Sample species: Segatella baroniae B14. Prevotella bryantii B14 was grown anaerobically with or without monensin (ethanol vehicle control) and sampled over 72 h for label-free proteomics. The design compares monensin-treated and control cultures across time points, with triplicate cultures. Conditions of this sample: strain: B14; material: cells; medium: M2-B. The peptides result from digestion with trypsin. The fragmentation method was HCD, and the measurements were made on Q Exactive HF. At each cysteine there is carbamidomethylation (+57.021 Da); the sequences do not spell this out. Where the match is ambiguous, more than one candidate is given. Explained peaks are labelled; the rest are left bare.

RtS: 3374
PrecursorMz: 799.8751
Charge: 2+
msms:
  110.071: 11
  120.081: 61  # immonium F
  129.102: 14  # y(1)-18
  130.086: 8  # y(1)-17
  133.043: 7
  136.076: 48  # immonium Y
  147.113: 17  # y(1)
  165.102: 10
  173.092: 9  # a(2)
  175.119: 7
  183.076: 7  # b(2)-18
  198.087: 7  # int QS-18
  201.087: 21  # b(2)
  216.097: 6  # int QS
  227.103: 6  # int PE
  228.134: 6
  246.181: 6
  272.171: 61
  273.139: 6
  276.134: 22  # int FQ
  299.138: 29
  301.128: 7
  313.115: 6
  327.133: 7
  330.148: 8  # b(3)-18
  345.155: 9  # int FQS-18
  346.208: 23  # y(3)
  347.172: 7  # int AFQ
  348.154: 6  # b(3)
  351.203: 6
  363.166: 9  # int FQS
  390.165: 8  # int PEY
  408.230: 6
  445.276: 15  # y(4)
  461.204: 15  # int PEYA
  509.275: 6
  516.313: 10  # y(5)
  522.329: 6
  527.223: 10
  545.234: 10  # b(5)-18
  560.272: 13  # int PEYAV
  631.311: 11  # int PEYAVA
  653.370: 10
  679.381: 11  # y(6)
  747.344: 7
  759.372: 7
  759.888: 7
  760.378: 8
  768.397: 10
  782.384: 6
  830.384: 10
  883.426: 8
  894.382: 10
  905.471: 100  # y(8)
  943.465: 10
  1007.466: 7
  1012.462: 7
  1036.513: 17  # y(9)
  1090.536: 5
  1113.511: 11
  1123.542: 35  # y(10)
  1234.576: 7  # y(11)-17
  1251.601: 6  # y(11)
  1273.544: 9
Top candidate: EAFQSMPEYAVAQK (prob. 0.99)
PTMs: none | Monoisotopic mass: 1597.7446 Da | Error: -5.6 ppm | Matched intensity: 62% | Backbone bonds with an ion: 10 of 13 | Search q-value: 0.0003 | Source protein: Putative cationic outer membrane protein OmpH (PBR_2906, D8DT43) | Residues: 31-44 | Taxon: Segatella baroniae | Precursor neutral mass: 1597.736 Da | Order not fixed by the main ion series: E1-A2, P7-E8, A12-Q13
Further peaks fit a co-eluting peptide: YYCTEDDMYIVK (2+), giving y(2) 246.181, b(2) 327.133, y(4) 522.329, y(5) 653.370, y(6) 768.397, y(7) 883.426, y(8) 1012.462, y(9) 1113.511, y(10) 1273.544